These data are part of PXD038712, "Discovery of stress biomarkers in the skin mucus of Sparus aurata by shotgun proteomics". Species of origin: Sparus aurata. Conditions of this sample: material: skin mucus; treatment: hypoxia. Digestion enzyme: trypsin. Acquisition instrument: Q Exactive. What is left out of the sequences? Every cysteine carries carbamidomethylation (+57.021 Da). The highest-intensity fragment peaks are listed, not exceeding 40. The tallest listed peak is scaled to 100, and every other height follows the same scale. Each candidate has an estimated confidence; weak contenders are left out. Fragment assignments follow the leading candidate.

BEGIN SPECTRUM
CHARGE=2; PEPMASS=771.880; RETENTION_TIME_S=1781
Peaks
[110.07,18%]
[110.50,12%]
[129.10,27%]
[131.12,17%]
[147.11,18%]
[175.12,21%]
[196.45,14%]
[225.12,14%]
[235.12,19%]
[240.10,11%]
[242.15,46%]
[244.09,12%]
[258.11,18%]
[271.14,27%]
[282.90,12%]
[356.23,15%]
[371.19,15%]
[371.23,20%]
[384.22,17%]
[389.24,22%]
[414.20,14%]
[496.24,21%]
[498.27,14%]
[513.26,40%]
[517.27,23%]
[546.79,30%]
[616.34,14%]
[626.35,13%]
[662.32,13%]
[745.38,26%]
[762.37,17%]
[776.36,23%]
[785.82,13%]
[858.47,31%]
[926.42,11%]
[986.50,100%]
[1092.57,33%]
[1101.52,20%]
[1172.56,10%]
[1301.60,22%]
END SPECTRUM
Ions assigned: y1 +R = 175.12, y6 = 662.32, y7 +N = 776.36, y9 +PI = 986.50, y10 +D = 1101.52, y11 +A = 1172.56, y12 +E = 1301.60, b2 +IQ = 242.15, b3 +E = 371.19, b2-NH3 = 225.12
Interpretation: IQEADPINGQSSQR
How sure: 99%
Could also be: -
Elemental formula: C62H103N21O25
Explained intensity: 33%
Taxon: Sparus aurata
Precursor neutral mass: 1541.745 Da
Stretches of unproven order: I1-Q2, P6-I7, G9-Q13